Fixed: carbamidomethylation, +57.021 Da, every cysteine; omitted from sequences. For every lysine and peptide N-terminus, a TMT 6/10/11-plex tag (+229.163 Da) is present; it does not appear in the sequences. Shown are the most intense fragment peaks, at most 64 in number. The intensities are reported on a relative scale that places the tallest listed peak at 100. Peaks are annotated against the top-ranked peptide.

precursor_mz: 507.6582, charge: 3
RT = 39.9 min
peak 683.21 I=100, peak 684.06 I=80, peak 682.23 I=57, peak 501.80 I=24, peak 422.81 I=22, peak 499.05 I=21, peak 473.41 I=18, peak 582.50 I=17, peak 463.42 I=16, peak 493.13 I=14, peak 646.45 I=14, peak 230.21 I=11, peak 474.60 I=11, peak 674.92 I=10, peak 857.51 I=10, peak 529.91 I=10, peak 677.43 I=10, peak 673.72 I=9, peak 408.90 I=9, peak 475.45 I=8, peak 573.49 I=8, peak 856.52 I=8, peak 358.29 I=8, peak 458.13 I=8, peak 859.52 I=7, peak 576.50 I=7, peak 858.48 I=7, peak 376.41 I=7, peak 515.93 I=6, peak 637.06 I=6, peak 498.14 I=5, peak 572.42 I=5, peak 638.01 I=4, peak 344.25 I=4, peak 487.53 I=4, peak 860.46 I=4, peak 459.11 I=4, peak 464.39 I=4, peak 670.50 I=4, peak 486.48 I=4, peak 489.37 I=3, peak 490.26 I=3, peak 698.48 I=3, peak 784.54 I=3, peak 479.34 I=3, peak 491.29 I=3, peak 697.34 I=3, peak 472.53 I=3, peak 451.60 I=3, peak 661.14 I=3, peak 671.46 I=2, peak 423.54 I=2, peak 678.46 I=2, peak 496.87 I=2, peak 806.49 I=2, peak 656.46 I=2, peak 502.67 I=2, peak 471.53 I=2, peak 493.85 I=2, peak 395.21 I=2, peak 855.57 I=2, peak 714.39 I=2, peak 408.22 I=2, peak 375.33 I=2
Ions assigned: y1 (376.41); b3^2 (422.81); y2 (463.42); y2 M+1 (464.39); b4^2 (473.41); p-18^3 (501.80); b5^2 (529.91); b6^2 or y6-18^2 (573.49); y3 (576.50); y6^2 (582.50); y4 (677.43); y4 M+1 (678.46); y5 (806.49)
Plausible peptides:
1. QKETISK (99%)
Elemental formula: C59[13C]12H124N13[15N]3O19
Monoisotopic mass: 1519.9542 Da
Mass error: -1.0 ppm
Matched intensity: 23%
Cleavages seen: 6 of 6
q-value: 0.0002
Source protein: Rab11 family-interacting protein 1 (RAB11FIP1, Q6WKZ4)
Location: 1237-1243
Taxon: Homo sapiens
Measured neutral mass: 1519.953 Da
Order not shown by the fragments: none

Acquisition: The sample analysed here came from Homo sapiens. The protease used was trypsin. The fragmentation method was CID, and the measurements were made on Orbitrap Fusion Lumos. The fragment scans are low resolution (about ±0.5 m/z).